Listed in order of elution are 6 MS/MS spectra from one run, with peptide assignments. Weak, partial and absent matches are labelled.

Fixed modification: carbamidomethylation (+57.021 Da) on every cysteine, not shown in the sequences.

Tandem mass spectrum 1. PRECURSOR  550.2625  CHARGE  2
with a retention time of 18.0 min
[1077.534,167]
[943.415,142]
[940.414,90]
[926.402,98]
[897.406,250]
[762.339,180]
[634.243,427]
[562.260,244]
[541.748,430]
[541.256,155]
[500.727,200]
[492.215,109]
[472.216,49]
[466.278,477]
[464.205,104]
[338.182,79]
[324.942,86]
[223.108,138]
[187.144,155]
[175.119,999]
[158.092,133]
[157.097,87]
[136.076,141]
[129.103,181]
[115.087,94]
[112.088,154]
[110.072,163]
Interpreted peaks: y1 175.12, y3 466.28, prec-NH3²⁺ 541.75, b6 634.24, y8²⁺ 500.73, a2 129.10, b7 762.34, prec-H2O²⁺ 541.26, imm. R-NH3 112.09, y7 943.42, imm. Y 136.08, y1-NH3 158.09, y8-NH3²⁺ 492.22, y7-NH3 926.40, b2 157.10, y2 338.18, y7²⁺ 472.22
Likeliest peptide: VGPENDKYR with a sodium ion in place of a proton (+21.982 Da) (unlocalised)
Probability correct: 0.90
Species: Equus caballus

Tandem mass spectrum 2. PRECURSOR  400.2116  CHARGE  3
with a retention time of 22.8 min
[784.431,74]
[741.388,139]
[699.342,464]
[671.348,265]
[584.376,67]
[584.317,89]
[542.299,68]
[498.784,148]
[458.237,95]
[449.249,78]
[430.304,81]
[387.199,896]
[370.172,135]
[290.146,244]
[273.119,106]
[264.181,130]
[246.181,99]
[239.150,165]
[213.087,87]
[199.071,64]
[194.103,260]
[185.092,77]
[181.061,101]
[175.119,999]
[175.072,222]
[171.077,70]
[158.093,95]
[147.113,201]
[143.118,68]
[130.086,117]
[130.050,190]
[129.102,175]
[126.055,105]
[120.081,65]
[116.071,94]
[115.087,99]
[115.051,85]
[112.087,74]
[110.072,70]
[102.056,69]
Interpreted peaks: y1 175.12, y3 387.20, b7 699.34, a7 671.35, y3²⁺ 194.10, y2 290.15, a2 175.07, y9²⁺ 498.78, y7 741.39, y3-NH3 370.17, y2-NH3 273.12, y1-NH3 158.09, b4 458.24, PD internal 213.09, y8²⁺ 449.25, PS internal 185.09, imm. R-NH3 112.09, y10²⁺ 542.30
Likeliest peptide: DSVRPSGIPDR
Probability correct: 0.75
Could also be: something else [0.25]

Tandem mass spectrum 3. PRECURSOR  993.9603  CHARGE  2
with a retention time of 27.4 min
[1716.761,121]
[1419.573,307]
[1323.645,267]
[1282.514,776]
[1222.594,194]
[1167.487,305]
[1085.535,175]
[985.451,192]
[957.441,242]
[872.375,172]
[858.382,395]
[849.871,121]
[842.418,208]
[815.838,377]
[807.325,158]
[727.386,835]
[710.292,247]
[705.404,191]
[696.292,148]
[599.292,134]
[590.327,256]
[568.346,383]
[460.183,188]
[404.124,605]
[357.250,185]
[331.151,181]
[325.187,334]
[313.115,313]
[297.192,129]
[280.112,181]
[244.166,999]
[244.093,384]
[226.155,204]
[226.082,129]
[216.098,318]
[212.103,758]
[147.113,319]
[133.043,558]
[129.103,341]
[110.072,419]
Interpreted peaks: y2 244.17, b10 1282.51, PN internal 212.10, b3 404.12, imm. C(cam) 133.04, imm. H 110.07, b2 244.09, y5 568.35, b13²⁺ 815.84, y1-H2O 129.10, PNL internal 325.19, y1 147.11, a2 216.10, b11 1419.57, b9 1167.49, y11 1323.65, b11²⁺ 710.29, y8 957.44, y2-H2O 226.16, y10 1222.59, prec-NH3²⁺ 985.45, y6 705.40, y3 357.25, y9 1085.54, b14²⁺ 872.38, b13-NH3²⁺ 807.33, b2-H2O 226.08
Likeliest peptide: NECFLTHKDDHPNLPK with a sodium ion in place of a proton (+21.982 Da) (unlocalised)
Probability correct: 0.90

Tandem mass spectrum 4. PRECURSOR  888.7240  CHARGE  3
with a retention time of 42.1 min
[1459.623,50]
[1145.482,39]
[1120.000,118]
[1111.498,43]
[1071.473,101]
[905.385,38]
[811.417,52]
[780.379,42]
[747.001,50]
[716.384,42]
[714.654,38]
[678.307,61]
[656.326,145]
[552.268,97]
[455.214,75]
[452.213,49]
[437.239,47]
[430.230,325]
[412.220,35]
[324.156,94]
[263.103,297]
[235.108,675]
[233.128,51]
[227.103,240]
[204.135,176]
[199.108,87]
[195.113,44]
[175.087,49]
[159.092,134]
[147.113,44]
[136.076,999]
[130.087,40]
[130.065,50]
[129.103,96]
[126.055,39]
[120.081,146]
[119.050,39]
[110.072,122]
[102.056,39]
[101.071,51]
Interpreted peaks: imm. Y 136.08, a2 235.11, y4 430.23, b2 263.10, PE internal 227.10, y2 204.14, imm. F 120.08, imm. W 159.09, imm. H 110.07, y19²⁺ 1120.00, y18²⁺ 1071.47, PPEID internal 552.27, y1-H2O 129.10, PPE internal 324.16, PE-CO internal 199.11, PEID internal 455.21, y6 678.31, imm. Q 101.07, y12 1459.62, y19³⁺ 747.00, PPEI internal 437.24, PP internal 195.11, y1 147.11, y1-NH3 130.09, y10 1145.48, imm. E 102.06, y4-H2O 412.22
Likeliest peptide: DFYPPEIDVEWQSNEHPEPEGK + a sodium ion in place of a proton (+21.982 Da) (site open)
Probability correct: 0.40
Could also be: something else [0.60]

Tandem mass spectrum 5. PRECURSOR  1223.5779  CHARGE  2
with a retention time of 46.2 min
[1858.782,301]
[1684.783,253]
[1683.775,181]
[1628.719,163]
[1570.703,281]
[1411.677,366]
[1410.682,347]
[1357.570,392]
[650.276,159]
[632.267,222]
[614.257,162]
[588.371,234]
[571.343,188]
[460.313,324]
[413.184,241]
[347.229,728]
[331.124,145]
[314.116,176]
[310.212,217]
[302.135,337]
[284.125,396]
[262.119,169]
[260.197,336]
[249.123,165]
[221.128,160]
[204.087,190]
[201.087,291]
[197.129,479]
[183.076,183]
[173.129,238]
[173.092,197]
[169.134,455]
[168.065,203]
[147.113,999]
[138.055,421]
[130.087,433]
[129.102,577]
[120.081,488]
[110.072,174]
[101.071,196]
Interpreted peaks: y1 147.11, y3 347.23, y1-H2O 129.10, imm. F 120.08, y1-NH3 130.09, b3-H2O 284.13, b12 1357.57, y13 M+1 1411.68, y13 1410.68, b3 302.14, y2 260.20, y4 460.31, b17 1858.78, b2 201.09, y14 1570.70, y15 M+1 1684.78, y5 588.37, b6-H2O 632.27, a2 173.09, imm. Q 101.07, y5-NH3 571.34, b2-H2O 183.08, y15 1683.78, FN internal 262.12, TF internal 249.12, TF-CO internal 221.13, b6 650.28, SDQ internal 331.12
Likeliest peptide: EATFNSLLCPSDAEVSDQLSLK and a sodium ion in place of a proton (+21.982 Da), position not fixed by the fragments
Probability correct: 0.90
Species: Equus caballus

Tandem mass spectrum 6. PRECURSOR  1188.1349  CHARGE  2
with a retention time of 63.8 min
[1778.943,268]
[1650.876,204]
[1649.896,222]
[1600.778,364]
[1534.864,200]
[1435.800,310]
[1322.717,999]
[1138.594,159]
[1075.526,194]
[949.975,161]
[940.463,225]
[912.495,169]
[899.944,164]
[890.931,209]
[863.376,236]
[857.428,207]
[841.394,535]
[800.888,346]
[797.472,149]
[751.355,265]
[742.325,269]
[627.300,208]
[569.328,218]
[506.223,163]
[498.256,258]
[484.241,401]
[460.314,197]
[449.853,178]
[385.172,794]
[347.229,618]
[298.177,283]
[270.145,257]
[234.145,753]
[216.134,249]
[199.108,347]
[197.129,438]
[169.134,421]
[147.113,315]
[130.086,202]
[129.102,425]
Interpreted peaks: y12 1322.72, PTAD internal 385.17, y2 234.15, y3 347.23, b8 841.39, b2 197.13, y1-H2O 129.10, a2 169.13, b5 484.24, b15 1600.78, PT internal 199.11, y1 147.11, y13 1435.80, b3 298.18, y16 1778.94, PTADL internal 498.26, PTA internal 270.15, y2-H2O 216.13, b9 940.46, y15 1649.90, PTADLE internal 627.30, y1-NH3 130.09, y14 1534.86, y4 460.31, y8 912.50, y21²⁺ 1138.59
Likeliest peptide: VPTADLEDVLPLAEDITTILSK, carrying a sodium ion in place of a proton (+21.982 Da) at an undetermined site
Probability correct: 0.90
Species: Equus caballus

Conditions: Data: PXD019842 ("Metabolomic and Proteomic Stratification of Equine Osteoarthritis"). Organism: Equus caballus. Sample conditions: material: synovial fluid; extract: native (no depletion). The digest was prepared with trypsin. Note that the instrument was Q Exactive.